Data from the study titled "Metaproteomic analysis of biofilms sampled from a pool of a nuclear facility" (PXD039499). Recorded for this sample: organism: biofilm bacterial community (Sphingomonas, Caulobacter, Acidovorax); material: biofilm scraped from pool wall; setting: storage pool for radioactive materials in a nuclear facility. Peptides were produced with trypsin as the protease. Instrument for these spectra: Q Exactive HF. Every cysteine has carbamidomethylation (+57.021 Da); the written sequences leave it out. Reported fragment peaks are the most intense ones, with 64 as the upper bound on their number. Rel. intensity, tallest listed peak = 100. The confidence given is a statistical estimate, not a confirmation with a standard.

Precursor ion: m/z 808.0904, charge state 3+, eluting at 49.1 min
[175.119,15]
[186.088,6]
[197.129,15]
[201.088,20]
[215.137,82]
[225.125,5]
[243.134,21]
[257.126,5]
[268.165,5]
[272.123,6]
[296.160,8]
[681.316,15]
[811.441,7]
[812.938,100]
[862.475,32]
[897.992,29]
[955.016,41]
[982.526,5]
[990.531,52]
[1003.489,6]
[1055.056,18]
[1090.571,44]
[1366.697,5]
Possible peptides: {"EIAEANAVPLSELRDPQTLAER": "fairly high, 90%"}
Modified residues: none | Bond coverage: 8 of 21 | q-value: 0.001 | Observed mass: 2421.249 Da
Labelled peaks:
175.119 y1 +R
812.938 y14^2
862.475 y15^2 +V
897.992 y16^2 +A
955.016 y17^2 +N
990.531 y18^2 +A
1055.056 y19^2 +E
1090.571 y20^2 +A
243.134 b2 +EI
225.125 b2-18
296.160 b3-18
681.316 b7-18
215.137 a2
186.088 internal AN
197.129 internal VP
201.088 internal AE
257.126 internal ANA
268.165 internal AVP
272.123 internal AEA